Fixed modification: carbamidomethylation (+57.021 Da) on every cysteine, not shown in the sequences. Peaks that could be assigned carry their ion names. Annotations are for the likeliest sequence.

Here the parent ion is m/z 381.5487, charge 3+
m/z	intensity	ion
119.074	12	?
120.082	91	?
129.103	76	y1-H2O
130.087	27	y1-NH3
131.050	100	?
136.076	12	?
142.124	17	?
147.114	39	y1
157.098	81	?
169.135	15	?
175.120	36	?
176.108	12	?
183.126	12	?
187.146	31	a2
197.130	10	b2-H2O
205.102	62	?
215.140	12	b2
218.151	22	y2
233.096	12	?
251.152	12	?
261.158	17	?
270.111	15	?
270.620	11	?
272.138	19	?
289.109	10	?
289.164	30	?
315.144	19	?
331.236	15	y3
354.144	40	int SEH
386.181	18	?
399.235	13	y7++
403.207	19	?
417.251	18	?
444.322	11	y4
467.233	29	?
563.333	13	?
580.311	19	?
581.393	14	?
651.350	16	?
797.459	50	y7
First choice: ITMSEHILAK
Certainty: 99%
Elemental formula: C50H87N13O15S
Calculated mass: 1141.6165 Da
Share of listed intensity explained: 32%
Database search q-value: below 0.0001
Measured neutral mass: 1141.624 Da

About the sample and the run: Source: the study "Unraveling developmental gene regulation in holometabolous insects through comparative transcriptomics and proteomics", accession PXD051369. Sample organism: Bombyx mori. Recorded for this sample: material: whole animal; time: egg, freshly laid (white); stage: egg. The peptides result from digestion with trypsin. Instrument: Orbitrap Exploris 480, HCD.